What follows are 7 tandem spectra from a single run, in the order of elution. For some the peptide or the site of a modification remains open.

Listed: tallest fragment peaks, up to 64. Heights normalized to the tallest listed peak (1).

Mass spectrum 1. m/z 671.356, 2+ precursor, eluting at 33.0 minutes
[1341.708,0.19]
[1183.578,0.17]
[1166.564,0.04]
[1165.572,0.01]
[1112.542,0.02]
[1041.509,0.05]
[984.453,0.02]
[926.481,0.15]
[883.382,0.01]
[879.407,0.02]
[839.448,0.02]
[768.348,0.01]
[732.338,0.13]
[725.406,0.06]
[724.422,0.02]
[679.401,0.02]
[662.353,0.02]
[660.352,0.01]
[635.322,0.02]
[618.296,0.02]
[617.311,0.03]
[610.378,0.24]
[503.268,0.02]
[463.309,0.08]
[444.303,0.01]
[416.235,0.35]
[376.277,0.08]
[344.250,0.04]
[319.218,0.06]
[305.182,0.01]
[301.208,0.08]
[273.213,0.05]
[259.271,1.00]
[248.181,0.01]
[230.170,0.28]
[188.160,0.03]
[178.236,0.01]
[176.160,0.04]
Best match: [+229.1629]-AN[+0.9840]SNN[+0.9840]FSK[+229.1629]
Certainty: fairly high, 90%
Next best: [+229.1629]-AN[+0.9840]SN[+0.9840]NFSK[+229.1629] [very low, 10%]
The doubt is over which residue is modified.
Monoisotopic mass: 1340.6978 Da; Cleavages seen: 7 of 7; Neutral mass: 1340.697 Da
Annotation (top candidate): intact tag = 230.170; a1 = 273.213; b1 = 301.208; y1 = 376.277; b2 = 416.235; y2 = 463.309; b3 = 503.268; y3 = 610.378; b4 = 617.311; prec-18(2+) = 662.353; y4 = 725.406; b5 = 732.338; y5 = 839.448; b6 = 879.407; y6 = 926.481; y7 = 1041.509; prec = 1341.708

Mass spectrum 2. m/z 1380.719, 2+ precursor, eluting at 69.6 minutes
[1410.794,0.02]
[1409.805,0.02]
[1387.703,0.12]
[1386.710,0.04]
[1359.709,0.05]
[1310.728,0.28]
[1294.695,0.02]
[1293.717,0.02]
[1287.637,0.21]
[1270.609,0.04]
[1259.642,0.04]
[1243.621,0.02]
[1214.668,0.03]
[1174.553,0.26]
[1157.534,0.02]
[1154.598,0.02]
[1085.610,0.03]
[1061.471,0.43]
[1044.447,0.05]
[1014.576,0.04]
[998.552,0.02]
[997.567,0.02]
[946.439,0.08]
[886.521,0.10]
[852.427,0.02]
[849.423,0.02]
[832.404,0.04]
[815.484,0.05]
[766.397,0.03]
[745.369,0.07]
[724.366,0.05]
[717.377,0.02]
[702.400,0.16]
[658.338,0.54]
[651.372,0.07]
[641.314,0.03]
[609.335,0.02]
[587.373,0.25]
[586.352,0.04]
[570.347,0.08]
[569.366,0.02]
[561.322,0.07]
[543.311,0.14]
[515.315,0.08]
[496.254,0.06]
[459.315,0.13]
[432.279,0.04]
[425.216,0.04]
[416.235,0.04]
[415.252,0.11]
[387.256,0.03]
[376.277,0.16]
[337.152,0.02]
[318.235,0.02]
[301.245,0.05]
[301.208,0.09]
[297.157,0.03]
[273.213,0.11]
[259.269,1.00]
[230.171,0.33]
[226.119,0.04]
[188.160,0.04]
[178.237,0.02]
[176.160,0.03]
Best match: [+229.1629]-ANQN[+0.9840]SSNDLLVPGAAQAIDQM[+15.9949]K[+229.1629]
Certainty: high, 98%
Next best: none
Monoisotopic mass: 2759.4166 Da; Cleavages seen: 14 of 21; Neutral mass: 2759.423 Da
Annotation: PGA internal = 226.119; intact tag = 230.171; a1 = 273.213; PGAA internal = 297.157; b1 = 301.208; y1 = 376.277; a2 = 387.256; b2 = 415.252; PGAAQ internal = 425.216; y2-64 = 459.315; PGAAQA internal = 496.254; a3 = 515.315; b3 = 543.311; y3-64 = 587.373; b4-17 = 641.314; y3 = 651.372; b4 = 658.338; y4-64 = 702.400; a5 = 717.377; b5 = 745.369; y4 = 766.397; y5-64 = 815.484; b6 = 832.404; y6-64 = 886.521; b7 = 946.439; y7-64 = 1014.576; b8-17 = 1044.447; b8 = 1061.471; b9-17 = 1157.534; b9 = 1174.553; a10 = 1259.642; b10-17 = 1270.609; b10 = 1287.637; y11-64 = 1310.728; b11 = 1386.710; y12-64 = 1409.805

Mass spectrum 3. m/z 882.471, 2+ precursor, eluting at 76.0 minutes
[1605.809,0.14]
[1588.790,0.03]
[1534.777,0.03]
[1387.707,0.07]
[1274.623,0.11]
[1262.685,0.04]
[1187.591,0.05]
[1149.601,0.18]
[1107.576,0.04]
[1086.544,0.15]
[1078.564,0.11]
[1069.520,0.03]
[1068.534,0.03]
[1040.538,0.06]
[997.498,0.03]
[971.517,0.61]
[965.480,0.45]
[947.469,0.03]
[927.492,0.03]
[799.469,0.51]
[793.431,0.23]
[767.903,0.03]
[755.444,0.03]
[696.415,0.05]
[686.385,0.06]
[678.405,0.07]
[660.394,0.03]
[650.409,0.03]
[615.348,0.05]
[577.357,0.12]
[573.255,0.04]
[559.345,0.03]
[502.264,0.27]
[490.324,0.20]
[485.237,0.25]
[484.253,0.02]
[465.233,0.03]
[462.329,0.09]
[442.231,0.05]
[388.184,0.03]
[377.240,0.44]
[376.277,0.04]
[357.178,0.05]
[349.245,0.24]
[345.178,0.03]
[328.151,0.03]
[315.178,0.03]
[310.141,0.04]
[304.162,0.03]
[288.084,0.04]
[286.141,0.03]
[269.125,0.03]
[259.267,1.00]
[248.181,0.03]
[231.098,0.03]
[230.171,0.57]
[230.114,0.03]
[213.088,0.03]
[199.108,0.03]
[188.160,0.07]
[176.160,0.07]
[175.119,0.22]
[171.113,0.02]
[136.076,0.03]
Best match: [+229.1629]-FISTN[+0.9840]GDIAIPTER
Certainty: high, 99%
Next best: none
Monoisotopic mass: 1762.9304 Da; Cleavages seen: 11 of 13; Neutral mass: 1762.927 Da
Annotation: PT-28 internal = 171.113; y1 = 175.119; PT internal = 199.108; TE-18 internal = 213.088; intact tag = 230.171; TE internal = 231.098; GDI internal = 286.141; N[+0.9840]GD internal = 288.084; y2 = 304.162; PTE-18 internal = 310.141; PTE internal = 328.151; a1 = 349.245; GDIA internal = 357.178; b1 = 377.240; y3-17 = 388.184; a2 = 462.329; y4-18 = 484.253; y4-17 = 485.237; b2 = 490.324; y4 = 502.264; b3-18 = 559.345; b3 = 577.357; y5 = 615.348; a4 = 650.409; b4-18 = 660.394; b4 = 678.405; y6 = 686.385; b5 = 793.431; y7 = 799.469; b7-18 = 947.469; b7 = 965.480; y9 = 971.517; y10-18 = 1068.534; y10-17 = 1069.520; b8 = 1078.564; y10 = 1086.544; b9 = 1149.601; y11 = 1187.591; b10 = 1262.685; y12 = 1274.623; y13 = 1387.707

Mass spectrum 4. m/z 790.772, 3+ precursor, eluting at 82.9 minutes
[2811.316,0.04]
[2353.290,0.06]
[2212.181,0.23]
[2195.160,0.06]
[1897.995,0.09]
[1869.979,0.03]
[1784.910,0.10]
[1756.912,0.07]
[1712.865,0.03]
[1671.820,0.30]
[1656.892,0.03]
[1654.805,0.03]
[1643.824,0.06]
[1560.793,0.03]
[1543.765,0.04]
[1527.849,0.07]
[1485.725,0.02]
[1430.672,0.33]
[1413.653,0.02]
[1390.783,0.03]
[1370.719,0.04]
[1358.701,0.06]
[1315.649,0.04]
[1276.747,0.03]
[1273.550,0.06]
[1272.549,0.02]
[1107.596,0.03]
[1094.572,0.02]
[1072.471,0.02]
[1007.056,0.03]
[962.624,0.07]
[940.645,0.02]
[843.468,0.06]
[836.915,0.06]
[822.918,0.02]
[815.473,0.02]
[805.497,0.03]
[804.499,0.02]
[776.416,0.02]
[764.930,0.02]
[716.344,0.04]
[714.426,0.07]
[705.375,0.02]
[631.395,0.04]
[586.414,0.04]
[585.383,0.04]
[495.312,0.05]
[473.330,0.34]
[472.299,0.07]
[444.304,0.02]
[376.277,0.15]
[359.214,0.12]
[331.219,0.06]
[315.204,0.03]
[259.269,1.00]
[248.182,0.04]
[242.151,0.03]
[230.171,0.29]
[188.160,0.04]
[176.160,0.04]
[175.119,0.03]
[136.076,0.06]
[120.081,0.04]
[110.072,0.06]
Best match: [+229.1629]-ELLEEHNAQDIQIIPK[+229.1629], carrying a sodium ion in place of a proton (+21.982 Da) at an undetermined site
Certainty: fairly high, 90%
Next best: none
Neutral mass: 2369.294 Da
Annotation: Imm-H = 110.072; intact tag = 230.171; IQ internal = 242.151; a1 = 331.219; b1 = 359.214; y1 = 376.277; a2 = 444.304; b2 = 472.299; y2 = 473.330; b3 = 585.383; y3 = 586.414; b4 = 714.426; a5 = 815.473; b5 = 843.468; y6 = 940.645; b7 = 1094.572; y9 = 1276.747; y10 = 1390.783; b10-17 = 1413.653; b10 = 1430.672; y11 = 1527.849; b11 = 1543.765; a12 = 1643.824; b12-17 = 1654.805; y12 = 1656.892; b12 = 1671.820; a13 = 1756.912; b13 = 1784.910; b14 = 1897.995

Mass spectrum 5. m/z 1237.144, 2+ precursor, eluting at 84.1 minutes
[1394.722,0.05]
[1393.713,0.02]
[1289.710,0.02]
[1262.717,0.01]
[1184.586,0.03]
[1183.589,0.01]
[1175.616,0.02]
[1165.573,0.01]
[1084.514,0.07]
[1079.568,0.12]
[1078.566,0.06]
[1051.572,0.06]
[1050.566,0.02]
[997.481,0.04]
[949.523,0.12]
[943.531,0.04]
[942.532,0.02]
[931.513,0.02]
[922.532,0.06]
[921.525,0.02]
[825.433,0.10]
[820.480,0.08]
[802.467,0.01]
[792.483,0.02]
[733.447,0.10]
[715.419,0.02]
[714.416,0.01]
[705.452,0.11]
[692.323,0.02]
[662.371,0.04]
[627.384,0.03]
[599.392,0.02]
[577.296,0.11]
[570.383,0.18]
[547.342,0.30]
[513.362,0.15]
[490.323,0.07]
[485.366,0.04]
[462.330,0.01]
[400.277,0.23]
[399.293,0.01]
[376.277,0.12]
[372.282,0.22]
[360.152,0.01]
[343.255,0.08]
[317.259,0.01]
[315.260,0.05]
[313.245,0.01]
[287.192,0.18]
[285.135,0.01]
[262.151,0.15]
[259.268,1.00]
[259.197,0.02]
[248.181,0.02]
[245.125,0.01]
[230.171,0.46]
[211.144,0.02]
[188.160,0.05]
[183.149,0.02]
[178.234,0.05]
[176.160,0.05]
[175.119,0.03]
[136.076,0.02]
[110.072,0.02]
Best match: [+229.1629]-GILGYSEEPLVSGDYN[+0.9840]GNK[+229.1629] isolated at M+2
Certainty: fairly high, 90%
Next best: none
Monoisotopic mass: 2470.2633 Da; Cleavages seen: 17 of 18; Neutral mass: 2472.273 Da (M+2 peak)
Annotation: Imm-Y = 136.076; PL-28 internal = 183.149; PL internal = 211.144; intact tag = 230.171; a1 = 259.197; b1 = 287.192; a2 = 372.282; y1 = 376.277; b2 = 400.277; a3 = 485.366; y2 = 490.323; b3 = 513.362; y3 = 547.342; b4 = 570.383; y4 = 662.371; a5 = 705.452; b5 = 733.447; a6 = 792.483; b6-18 = 802.467; b6 = 820.480; y5 = 825.433; a7 = 921.525; a7 iso1 = 922.532; b7-18 = 931.513; b7 = 949.523; y7 = 997.481; a8 = 1050.566; a8 iso1 = 1051.572; b8 = 1078.566; b8 iso1 = 1079.568; y8 = 1084.514; y9-18 = 1165.573; b9 = 1175.616; y9 = 1183.589; y9 iso1 = 1184.586; y11 = 1393.713; y11 iso1 = 1394.722

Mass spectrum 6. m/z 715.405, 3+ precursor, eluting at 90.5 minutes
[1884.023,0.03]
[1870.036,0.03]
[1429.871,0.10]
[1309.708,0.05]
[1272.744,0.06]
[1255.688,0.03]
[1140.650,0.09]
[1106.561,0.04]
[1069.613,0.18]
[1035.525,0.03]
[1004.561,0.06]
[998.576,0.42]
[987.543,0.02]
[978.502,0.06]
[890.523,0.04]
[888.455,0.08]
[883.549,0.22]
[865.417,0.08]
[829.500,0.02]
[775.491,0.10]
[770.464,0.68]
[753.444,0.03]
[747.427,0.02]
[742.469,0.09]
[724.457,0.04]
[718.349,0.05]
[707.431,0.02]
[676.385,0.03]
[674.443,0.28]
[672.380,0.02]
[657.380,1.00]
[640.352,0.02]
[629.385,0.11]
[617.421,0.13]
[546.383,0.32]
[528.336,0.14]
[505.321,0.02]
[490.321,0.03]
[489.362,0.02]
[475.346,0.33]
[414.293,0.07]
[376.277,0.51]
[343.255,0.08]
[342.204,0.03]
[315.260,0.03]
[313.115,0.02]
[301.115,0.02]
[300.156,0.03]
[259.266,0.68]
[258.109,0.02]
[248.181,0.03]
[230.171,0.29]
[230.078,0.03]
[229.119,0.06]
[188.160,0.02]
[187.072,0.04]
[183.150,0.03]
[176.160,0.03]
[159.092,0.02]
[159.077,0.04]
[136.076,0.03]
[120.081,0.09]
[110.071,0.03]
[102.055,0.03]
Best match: [+229.1629]-LANEILDAANN[+0.9840]TGAAVK[+229.1629]
Certainty: fairly high, 85%
Next best: [+229.1629]-LANEILDAAN[+0.9840]NTGAAVK[+229.1629] [very low, 15%]
The doubt is over which residue is modified.
Monoisotopic mass: 2143.1890 Da; Cleavages seen: 16 of 16; Neutral mass: 2143.193 Da
Annotation (top candidate): Imm-E = 102.055; TG internal = 159.077; DA internal = 187.072; LD internal = 229.119; NN[+0.9840] internal = 230.078; intact tag = 230.171; DAA internal = 258.109; LDA internal = 300.156; ANN[+0.9840] internal = 301.115; a1 = 315.260; ILD internal = 342.204; b1 = 343.255; y1 = 376.277; b2 = 414.293; y2 = 475.346; b3 = 528.336; y3 = 546.383; y4 = 617.421; a4 = 629.385; b4-17 = 640.352; b4 = 657.380; y5 = 674.443; a5 = 742.469; b5-17 = 753.444; b5 = 770.464; y6 = 775.491; b6 = 883.549; y7 = 890.523; y8-17 = 987.543; b7 = 998.576; y8 = 1004.561; b8 = 1069.613; b9 = 1140.650

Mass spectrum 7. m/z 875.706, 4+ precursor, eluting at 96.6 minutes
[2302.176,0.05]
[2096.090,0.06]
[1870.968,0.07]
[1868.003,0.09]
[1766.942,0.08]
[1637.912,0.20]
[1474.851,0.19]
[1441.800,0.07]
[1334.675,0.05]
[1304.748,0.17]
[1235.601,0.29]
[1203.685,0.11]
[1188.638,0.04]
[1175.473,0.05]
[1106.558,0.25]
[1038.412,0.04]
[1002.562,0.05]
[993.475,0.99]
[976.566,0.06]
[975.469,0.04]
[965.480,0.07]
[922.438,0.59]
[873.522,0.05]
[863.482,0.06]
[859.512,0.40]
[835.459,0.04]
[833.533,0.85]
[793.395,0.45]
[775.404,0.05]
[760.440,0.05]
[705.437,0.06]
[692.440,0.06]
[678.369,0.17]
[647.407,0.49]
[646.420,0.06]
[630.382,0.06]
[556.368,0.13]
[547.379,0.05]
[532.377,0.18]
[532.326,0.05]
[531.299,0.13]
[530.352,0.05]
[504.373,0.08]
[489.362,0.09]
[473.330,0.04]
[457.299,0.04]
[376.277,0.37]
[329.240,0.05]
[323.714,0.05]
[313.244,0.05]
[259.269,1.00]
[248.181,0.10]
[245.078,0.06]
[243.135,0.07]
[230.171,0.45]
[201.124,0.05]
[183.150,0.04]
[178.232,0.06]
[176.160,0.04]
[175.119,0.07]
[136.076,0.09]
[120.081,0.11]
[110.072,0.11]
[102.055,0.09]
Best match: [+229.1629]-VSDFDEALEVANNTEYGLTGAVITNN[+0.9840]RK[+229.1629]
Certainty: low, 40%
Next best: [+229.1629]-VSDFDEALEVAN[+0.9840]NTEYGLTGAVITNNRK[+229.1629] [very low, 15%]; [+229.1629]-VSDFDEALEVANNTEYGLTGAVITN[+0.9840]NRK[+229.1629] [very low, 15%]; [+229.1629]-VSDFDEALEVANN[+0.9840]TEYGLTGAVITNNRK[+229.1629] [very low, 15%]; other [very low, 15%]
Neutral mass: 3498.795 Da
Annotation (top candidate): Imm-E = 102.055; Imm-F = 120.081; Imm-Y = 136.076; intact tag = 230.171; LE internal = 243.135; DE internal = 245.078; b1 = 329.240; y1 = 376.277; b3 = 531.299; y2 = 532.377; y3-17 = 630.382; y3 = 647.407; b4 = 678.369; b5 = 793.395; b6 = 922.438; a7 = 965.480; b7-18 = 975.469; b7 = 993.475; b8 = 1106.558; b9 = 1235.601; b10 = 1334.675

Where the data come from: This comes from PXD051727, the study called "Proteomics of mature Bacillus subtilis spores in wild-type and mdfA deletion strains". Sample: Bacillus subtilis PY79. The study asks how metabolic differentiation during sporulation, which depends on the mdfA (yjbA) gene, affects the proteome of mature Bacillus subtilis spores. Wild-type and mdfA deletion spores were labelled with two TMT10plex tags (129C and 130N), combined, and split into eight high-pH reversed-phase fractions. Sample conditions: strain: PY79; material: mature spores; extract: high pH reversed-phase peptide fraction; fraction: 3. The peptides come from proteins digested with trypsin. Instrument used: Orbitrap Fusion.